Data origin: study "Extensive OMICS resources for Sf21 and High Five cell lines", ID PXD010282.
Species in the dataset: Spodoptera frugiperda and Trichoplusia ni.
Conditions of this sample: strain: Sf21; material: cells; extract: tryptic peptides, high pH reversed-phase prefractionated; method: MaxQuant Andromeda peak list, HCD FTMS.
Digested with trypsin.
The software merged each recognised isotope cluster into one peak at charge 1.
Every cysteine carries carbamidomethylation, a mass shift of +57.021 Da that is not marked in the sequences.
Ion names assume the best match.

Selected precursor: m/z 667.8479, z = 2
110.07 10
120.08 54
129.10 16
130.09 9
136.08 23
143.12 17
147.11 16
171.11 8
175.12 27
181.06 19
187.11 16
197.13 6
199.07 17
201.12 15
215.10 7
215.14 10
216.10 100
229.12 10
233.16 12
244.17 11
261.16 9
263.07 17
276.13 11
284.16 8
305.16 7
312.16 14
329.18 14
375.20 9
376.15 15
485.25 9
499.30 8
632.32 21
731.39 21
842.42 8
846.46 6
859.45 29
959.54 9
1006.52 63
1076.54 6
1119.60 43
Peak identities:
216.10 → b2
1006.52 → y7
120.08 → imm(F)
1119.60 → y8
859.45 → y6
175.12 → y1
136.08 → imm(Y)
632.32 → y4
731.39 → y5
199.07 → b2-NH3
312.16 → b3-NH3
329.18 → b3
233.16 → int(IF-CO)
276.13 → int(FQ)
261.16 → int(IF)
485.25 → y3
375.20 → int(FQV)
842.42 → y6-NH3
305.16 → y2-NH3
Possible sequences:
- SQIFQVFYFR | confident
Mods: none
Molecular formula: C66H91N15O15
Monoisotopic mass: 1333.6819 Da
Explained intensity: 67%
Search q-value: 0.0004
Observed mass: 1333.681 Da